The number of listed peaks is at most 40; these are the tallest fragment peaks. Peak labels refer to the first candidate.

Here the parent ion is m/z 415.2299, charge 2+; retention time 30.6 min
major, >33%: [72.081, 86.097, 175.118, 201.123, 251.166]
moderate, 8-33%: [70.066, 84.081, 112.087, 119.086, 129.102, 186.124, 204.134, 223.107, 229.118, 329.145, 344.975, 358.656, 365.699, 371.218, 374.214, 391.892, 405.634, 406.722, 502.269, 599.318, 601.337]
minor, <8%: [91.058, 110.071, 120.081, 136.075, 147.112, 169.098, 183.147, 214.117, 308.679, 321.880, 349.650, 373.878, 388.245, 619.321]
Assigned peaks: 72.08 (immonium V), 201.12 (a2), 86.10 (immonium L/I), 175.12 (y1), 601.34 (y5), 502.27 (y4), 229.12 (b2), 112.09 (immonium R-NH3), 374.21 (y3)
Top candidate: DIVQQAR
Match probability: 99%
Close rivals: -
Modified residues: none
Monoisotopic mass: 828.4454 Da
Intensity explained: 40%
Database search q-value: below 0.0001
Organism: Bacillus atrophaeus

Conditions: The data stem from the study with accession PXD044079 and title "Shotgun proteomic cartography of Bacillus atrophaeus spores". The sample material stems from Bacillus atrophaeus ATCC 9372. Conditions of this sample: strain: ATCC 9372; material: spores; extract: SDS-PAGE single band, trypsin digest. Digestion: trypsin. Note that the instrument was Q Exactive HF.